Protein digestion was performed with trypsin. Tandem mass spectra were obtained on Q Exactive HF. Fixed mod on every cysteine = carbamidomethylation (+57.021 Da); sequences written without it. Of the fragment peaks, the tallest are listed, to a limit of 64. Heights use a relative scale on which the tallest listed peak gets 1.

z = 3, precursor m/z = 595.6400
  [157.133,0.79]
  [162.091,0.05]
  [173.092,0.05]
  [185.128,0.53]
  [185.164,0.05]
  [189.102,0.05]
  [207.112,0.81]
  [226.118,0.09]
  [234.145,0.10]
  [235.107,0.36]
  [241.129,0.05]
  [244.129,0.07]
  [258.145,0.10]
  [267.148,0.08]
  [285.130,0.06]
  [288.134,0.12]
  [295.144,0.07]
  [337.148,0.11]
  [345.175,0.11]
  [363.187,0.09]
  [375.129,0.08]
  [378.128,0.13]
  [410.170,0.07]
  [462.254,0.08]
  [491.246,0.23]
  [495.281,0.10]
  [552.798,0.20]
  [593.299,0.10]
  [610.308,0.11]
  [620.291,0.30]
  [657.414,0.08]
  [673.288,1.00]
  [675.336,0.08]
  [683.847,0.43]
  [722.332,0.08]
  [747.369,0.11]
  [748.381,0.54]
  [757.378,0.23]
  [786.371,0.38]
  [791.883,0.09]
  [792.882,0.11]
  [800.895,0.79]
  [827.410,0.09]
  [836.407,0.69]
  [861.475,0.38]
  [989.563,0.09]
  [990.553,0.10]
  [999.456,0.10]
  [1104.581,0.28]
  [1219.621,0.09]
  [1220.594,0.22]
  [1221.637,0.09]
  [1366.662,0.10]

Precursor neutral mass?
With 1.00728 as the proton mass, (m/z − 1.00728) × 3 = 1783.898 Da.

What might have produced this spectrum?
IASFFDDKIKENTEK
Chance of being right: 0.99

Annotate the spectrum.
a(2) 157.133 | b(2) 185.128 | y(3)(2+) 189.102 | internal SF-CO 207.112 | internal SF 235.107 | internal DK 244.129 | y(2)-H2O 258.145 | internal FF-CO 267.148 | internal FF 295.144 | internal FDD 378.128 | internal FFD 410.170 | y(4) 491.246 | y(8)(2+) 495.281 | y(9)(2+) 552.798 | y(10)(2+) 610.308 | y(5) 620.291 | y(11)-NH3(2+) 675.336 | y(11)(2+) 683.847 | y(6) 748.381 | y(12)(2+) 757.378 | y(13)-H2O(2+) 791.883 | y(13)(2+) 800.895 | y(14)-H2O(2+) 827.410 | y(14)(2+) 836.407 | y(7) 861.475 | y(8) 989.563 | y(9) 1104.581 | y(10) 1219.621 | y(11) 1366.662

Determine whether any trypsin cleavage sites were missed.
The sequence shows 2: after K8 and K10.

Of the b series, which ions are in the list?
b2.

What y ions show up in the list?
y3, y4, y5, y6, y7, y8, y9, y10, y11, y12, y13 and y14.

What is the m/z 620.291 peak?
The ion y(5) gives the peak at m/z 620.291; it corresponds to the last 5 residues (ENTEK), charge 1+.